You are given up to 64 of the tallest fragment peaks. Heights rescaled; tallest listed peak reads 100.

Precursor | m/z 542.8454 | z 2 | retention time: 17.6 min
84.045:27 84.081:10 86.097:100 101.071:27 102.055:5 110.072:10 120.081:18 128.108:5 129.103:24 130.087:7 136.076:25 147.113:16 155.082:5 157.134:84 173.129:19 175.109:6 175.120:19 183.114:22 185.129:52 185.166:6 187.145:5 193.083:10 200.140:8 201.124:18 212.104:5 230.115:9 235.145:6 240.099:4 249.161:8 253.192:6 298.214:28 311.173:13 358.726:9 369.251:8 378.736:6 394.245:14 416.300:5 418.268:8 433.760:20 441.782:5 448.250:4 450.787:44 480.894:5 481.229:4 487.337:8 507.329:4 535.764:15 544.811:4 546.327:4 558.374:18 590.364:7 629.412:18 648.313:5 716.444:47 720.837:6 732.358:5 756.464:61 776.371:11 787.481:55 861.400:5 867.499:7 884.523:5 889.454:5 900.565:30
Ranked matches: {"AIIASAAALKR": "99%"}
Calculated monoisotopic mass: 1083.6764 Da
Error: -0.2 ppm
Share of listed intensity explained: 54%
Order taken from the database: L9-K10
Fragment annotation:
84.045 27 ?
84.081 10 imm K-NH3
86.097 100 imm L/I
101.071 27 ?
102.055 5 ?
110.072 10 ?
120.081 18 ?
128.108 5 ?
129.103 24 ?
130.087 7 ?
136.076 25 ?
147.113 16 ?
155.082 5 ?
157.134 84 a2+
173.129 19 ?
175.109 6 ?
175.120 19 y1+
183.114 22 ?
185.129 52 b2+
185.166 6 ?
187.145 5 ?
193.083 10 ?
200.140 8 ?
201.124 18 ?
212.104 5 internal-ASA-H2O
230.115 9 internal-ASA
235.145 6 ?
240.099 4 ?
249.161 8 ?
253.192 6 ?
298.214 28 b3+
311.173 13 ?
358.726 9 y7++
369.251 8 b4+
378.736 6 ?
394.245 14 y8++
416.300 5 y3+
418.268 8 ?
433.760 20 ?
441.782 5 y9-H2O++
448.250 4 ?
450.787 44 y9++
480.894 5 ?
481.229 4 ?
487.337 8 y4+
507.329 4 y10++
535.764 15 ?
544.811 4 ?
546.327 4 ?
558.374 18 y5+
590.364 7 ?
629.412 18 y6+
648.313 5 ?
716.444 47 y7+
720.837 6 ?
732.358 5 ?
756.464 61 ?
776.371 11 ?
787.481 55 y8+
861.400 5 ?
867.499 7 ?
884.523 5 ?
889.454 5 ?
900.565 30 y9+

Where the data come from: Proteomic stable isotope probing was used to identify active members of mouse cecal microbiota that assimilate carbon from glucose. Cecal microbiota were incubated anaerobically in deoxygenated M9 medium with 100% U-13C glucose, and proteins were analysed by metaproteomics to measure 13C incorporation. Experimental condition: organism: mouse cecal microbiota; treatment: 100% U-13C glucose labelling; medium: deoxygenated M9 medium with 0.3 g/L sodium thioglycolate; setting: anaerobic incubation. Proteolytic enzyme: trypsin. Spectra were recorded on Orbitrap Fusion Lumos using HCD fragmentation.